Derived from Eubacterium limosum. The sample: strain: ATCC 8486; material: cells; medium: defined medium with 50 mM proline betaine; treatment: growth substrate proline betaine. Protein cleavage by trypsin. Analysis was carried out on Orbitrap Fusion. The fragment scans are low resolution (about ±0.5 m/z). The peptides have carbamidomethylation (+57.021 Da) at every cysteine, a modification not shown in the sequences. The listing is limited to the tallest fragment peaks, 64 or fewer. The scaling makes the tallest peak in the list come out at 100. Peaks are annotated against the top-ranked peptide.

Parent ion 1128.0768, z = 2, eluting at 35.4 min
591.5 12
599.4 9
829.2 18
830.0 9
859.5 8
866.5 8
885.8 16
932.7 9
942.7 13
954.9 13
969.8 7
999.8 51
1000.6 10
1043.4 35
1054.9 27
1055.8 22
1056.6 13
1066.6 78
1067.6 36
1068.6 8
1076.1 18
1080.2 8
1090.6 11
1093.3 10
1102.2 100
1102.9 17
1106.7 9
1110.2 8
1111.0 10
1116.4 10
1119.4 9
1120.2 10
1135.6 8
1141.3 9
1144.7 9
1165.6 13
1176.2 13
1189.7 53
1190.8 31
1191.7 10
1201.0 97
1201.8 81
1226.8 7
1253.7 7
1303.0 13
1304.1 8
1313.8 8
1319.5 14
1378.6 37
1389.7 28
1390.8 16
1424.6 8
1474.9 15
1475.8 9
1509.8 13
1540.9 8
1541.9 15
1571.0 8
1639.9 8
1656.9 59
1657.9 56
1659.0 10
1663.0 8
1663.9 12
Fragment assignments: y9 at 1066.6, y10 +V at 1165.6, y12 +SH at 1389.7, y15 +PGI at 1656.9, y15^2+ at 829.2, y18^2+ +PML at 999.8, y19^2+ +S at 1043.4, b6 at 599.4, b9 +PGI at 866.5, b11 +SH at 1090.6, b12 +V at 1189.7, b16 at 1663.0, y15-17 at 1639.9, p-18^2+ at 1119.4, y9 iso1 at 1067.6, b12 iso1 at 1190.8, y12 iso1 at 1390.8, y15 iso1 at 1657.9
Matches:
* GLSPMLPGISHVPFNDFDALK (prob. 0.99)
Elemental formula: C104H159N25O29S
Calculated mass: 2254.1456 Da
Cleavages seen: 7 of 20
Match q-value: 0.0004
Source protein: Acetylornithine aminotransferase (argD, A0AAC9QX44)
Species: Eubacterium limosum
Measured neutral mass: 2254.139 Da